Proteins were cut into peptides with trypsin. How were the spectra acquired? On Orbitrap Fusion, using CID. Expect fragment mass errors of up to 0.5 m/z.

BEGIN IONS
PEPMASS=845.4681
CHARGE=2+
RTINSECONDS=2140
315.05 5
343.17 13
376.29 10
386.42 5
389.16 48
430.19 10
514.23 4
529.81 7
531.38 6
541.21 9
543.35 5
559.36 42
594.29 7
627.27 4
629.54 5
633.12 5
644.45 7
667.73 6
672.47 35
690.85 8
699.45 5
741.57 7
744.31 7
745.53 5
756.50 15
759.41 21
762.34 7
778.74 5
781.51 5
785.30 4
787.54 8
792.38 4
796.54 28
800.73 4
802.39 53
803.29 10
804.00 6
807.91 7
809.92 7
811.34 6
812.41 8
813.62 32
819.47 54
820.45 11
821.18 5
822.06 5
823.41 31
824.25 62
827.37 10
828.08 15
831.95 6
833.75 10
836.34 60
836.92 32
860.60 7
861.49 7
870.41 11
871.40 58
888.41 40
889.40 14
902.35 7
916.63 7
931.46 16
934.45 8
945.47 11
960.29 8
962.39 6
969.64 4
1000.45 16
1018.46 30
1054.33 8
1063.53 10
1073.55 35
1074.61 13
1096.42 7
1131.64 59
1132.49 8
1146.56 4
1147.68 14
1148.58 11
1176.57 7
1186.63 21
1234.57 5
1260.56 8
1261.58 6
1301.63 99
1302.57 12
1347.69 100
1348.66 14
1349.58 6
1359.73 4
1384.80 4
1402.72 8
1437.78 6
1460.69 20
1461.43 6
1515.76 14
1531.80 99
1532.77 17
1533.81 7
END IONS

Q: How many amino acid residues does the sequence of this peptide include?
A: The peptide has 13 residues.

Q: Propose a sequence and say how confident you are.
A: [TMT6plex]-ISELSEGQIDTLR
Confidence in the match: confident

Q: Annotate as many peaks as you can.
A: 343.17 is b1, 389.16 is y3, 430.19 is b2, 531.38 is a3, 541.21 is b3-H2O, 559.36 is b3, 644.45 is a4, 672.47 is b4, 759.41 is b5, 785.30 is y7-NH3, 802.39 is y7, 803.29 is y7 M+1, 836.34 is p-H2O++, 870.41 is b6-H2O, 888.41 is b6, 889.40 is b6 M+1, 931.46 is y8, 945.47 is b7, 1000.45 is y9-H2O, 1018.46 is y9, 1073.55 is b8, 1074.61 is b8 M+1, 1131.64 is y10, 1132.49 is y10 M+1, 1186.63 is b9, 1260.56 is y11, 1261.58 is y11 M+1, 1301.63 is b10, 1302.57 is b10 M+1, 1347.69 is y12, 1348.66 is y12 M+1, 1384.80 is b11-H2O, 1402.72 is b11, 1515.76 is b12